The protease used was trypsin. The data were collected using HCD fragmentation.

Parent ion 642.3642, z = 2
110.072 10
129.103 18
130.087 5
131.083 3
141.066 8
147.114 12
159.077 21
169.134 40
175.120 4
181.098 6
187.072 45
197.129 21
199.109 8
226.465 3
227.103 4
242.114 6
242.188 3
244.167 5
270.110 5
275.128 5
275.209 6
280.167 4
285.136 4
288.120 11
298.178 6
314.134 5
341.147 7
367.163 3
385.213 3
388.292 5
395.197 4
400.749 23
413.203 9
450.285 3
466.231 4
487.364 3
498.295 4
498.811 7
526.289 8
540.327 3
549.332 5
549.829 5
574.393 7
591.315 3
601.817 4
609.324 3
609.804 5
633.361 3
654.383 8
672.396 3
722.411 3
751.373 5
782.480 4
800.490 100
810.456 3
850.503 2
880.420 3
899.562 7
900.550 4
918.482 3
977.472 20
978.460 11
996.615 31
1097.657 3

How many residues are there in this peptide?
12 residues.

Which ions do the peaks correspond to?
129.10 y1-H2O+ | 130.09 y1-NH3+ | 147.11 y1+ | 159.08 a2+ | 169.13 PV-CO internal | 181.10 TP-H2O internal | 187.07 b2+ | 197.13 PV internal | 199.11 TP internal | 227.10 PE internal | 242.19 LK internal | 270.11 b3-H2O+ | 275.21 y2+ | 280.17 TPV-H2O internal | 288.12 b3+ | 298.18 TPV internal | 314.13 PES internal | 367.16 b4-H2O+ | 388.29 y3+ | 400.75 y7++ | 413.20 VPES internal | 450.29 y8++ | 466.23 b5-H2O+ | 487.36 y4+ | 498.81 y9++ | 526.29 PESVL internal | 540.33 y10-H2O++ | 549.33 y10++ | 549.83 y10++ isotope | 574.39 y5+ | 609.32 PVPESV internal | 633.36 parent-H2O++ | 654.38 PESVLK internal | 782.48 y7-H2O+ | 800.49 y7+ | 899.56 y8+ | 996.62 y9+ | 1097.66 y10+

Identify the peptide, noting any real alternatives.
GETPVPESVLKK - firm, 99%

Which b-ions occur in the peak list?
b2 and b3.

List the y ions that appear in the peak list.
y1, y2, y3, y4, y5, y7, y8, y9 and y10.

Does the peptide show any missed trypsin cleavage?
The number of missed sites is 1: after K11.

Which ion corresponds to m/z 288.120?
m/z 288.120 is assigned as b3+, that is, the first 3 residues (GET), charge 1+.